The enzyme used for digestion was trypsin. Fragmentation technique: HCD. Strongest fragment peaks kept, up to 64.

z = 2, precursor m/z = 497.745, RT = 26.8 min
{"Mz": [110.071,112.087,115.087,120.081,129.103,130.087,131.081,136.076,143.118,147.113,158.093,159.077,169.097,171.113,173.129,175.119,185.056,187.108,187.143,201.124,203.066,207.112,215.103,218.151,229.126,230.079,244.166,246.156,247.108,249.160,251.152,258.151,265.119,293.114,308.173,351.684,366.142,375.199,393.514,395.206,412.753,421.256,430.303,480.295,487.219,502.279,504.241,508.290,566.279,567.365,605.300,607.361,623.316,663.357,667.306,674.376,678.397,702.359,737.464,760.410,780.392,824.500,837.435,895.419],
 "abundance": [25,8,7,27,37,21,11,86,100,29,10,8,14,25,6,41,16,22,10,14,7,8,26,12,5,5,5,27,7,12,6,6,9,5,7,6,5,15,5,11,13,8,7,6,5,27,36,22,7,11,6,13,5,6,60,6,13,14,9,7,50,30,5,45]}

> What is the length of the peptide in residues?
A total of 8 residues.

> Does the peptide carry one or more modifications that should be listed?
No, none.

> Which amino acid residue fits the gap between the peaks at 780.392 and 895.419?
The match is aspartate (D): gap 115.027, residue mass 115.027.

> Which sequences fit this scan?
* VDLYEEAR: firm

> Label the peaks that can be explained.
| m/z | ion |
|---|---|
| 112.087 | R-NH3 immonium |
| 136.076 | Y immonium |
| 158.093 | y1-NH3 |
| 175.119 | y1 |
| 187.108 | a2 |
| 215.103 | b2 |
| 246.156 | y2 |
| 375.199 | y3 |
| 487.219 | y4-NH3 |
| 504.241 | y4 |
| 667.306 | y5 |
| 780.392 | y6 |
| 895.419 | y7 |

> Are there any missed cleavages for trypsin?
No.

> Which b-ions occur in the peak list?
b2.